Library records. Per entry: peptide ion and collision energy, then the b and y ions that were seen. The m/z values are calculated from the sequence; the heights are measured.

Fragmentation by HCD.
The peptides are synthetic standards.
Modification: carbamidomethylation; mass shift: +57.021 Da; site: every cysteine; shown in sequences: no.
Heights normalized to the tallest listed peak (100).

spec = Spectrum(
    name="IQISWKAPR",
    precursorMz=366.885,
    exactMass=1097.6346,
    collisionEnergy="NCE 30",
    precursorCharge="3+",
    peaks=[
    (175.12, 31, "y1"),
    (236.16, 6, "y4^2"),
    (242.15, 23, "b2"),
    (272.17, 33, "y2"),
    (329.20, 19, "y5^2"),
    (343.21, 77, "y3"),
    (372.71, 48, "y6^2"),
    (429.25, 26, "y7^2"),
    (471.30, 86, "y4"),
    (493.28, 11, "y8^2"),
    (657.38, 34, "y5"),
    (744.42, 100, "y6"),
    (857.50, 4, "y7")
]
)

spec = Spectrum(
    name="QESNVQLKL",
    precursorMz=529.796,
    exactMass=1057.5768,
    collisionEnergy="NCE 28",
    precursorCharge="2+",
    peaks=[
    (132.10, 30, "y1"),
    (258.11, 22, "b2"),
    (260.20, 100, "y2"),
    (373.28, 42, "y3"),
    (464.25, 20, "b8^2"),
    (501.34, 54, "y4"),
    (558.25, 8, "b5"),
    (600.41, 31, "y5"),
    (686.31, 8, "b6"),
    (714.45, 21, "y6"),
    (801.48, 81, "y7"),
    (930.53, 12, "y8")
]
)

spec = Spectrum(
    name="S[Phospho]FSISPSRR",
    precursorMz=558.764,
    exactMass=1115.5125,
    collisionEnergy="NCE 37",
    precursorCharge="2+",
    peaks=[
    (175.12, 69, "y1"),
    (258.16, 19, "y4^2"),
    (301.67, 33, "y5^2"),
    (315.07, 5, "b2"),
    (331.22, 3, "y2"),
    (358.21, 20, "y6^2"),
    (401.73, 41, "y7^2"),
    (402.11, 4, "b3"),
    (418.25, 2, "y3"),
    (475.26, 100, "y8^2"),
    (515.30, 37, "y4"),
    (602.34, 46, "y5"),
    (715.42, 15, "y6"),
    (802.45, 12, "y7")
]
)

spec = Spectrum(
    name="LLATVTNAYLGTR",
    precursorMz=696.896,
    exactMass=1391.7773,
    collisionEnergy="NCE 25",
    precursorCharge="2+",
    peaks=[
    (175.12, 3, "y1"),
    (227.18, 53, "b2"),
    (276.17, 2, "y2"),
    (298.21, 19, "b3"),
    (333.19, 19, "y3"),
    (399.26, 16, "b4"),
    (446.27, 13, "y4"),
    (497.77, 3, "y9^2"),
    (498.33, 10, "b5"),
    (548.29, 4, "y10^2"),
    (583.81, 10, "y11^2"),
    (599.38, 3, "b6"),
    (609.34, 22, "y5"),
    (640.35, 4, "y12^2"),
    (680.37, 15, "y6"),
    (784.46, 3, "b8"),
    (794.42, 28, "y7"),
    (895.46, 100, "y8"),
    (947.52, 1, "b9"),
    (994.53, 34, "y9"),
    (1095.58, 37, "y10"),
    (1166.62, 56, "y11"),
    (1279.70, 2, "y12")
]
)

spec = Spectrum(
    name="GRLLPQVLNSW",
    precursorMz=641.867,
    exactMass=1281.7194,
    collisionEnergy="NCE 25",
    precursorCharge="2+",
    peaks=[
    (205.10, 42, "y1"),
    (214.13, 2, "b2"),
    (292.13, 77, "y2"),
    (327.21, 5, "b3"),
    (333.21, 5, "b6^2"),
    (382.74, 26, "b7^2"),
    (406.17, 27, "y3"),
    (439.28, 24, "b8^2"),
    (440.30, 100, "b4"),
    (496.31, 18, "b9^2"),
    (519.26, 15, "y4"),
    (537.35, 3, "b5"),
    (539.82, 68, "b10^2"),
    (618.32, 6, "y5"),
    (665.41, 26, "b6"),
    (764.48, 65, "b7"),
    (843.44, 34, "y7"),
    (877.56, 63, "b8"),
    (991.60, 48, "b9"),
    (1078.64, 27, "b10")
]
)

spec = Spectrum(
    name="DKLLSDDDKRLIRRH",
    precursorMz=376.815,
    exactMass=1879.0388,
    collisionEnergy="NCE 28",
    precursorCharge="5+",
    peaks=[
    (156.08, 7, "y1"),
    (244.13, 16, "b2"),
    (326.89, 46, "y7^3"),
    (347.73, 1, "y5^2"),
    (357.21, 30, "b3"),
    (365.23, 15, "y8^3"),
    (403.57, 27, "y9^3"),
    (441.91, 43, "y10^3"),
    (470.30, 10, "b4"),
    (470.92, 100, "y11^3"),
    (471.60, 25, "b12^3"),
    (489.83, 3, "y7^2"),
    (508.62, 6, "y12^3"),
    (546.31, 1, "y13^3")
]
)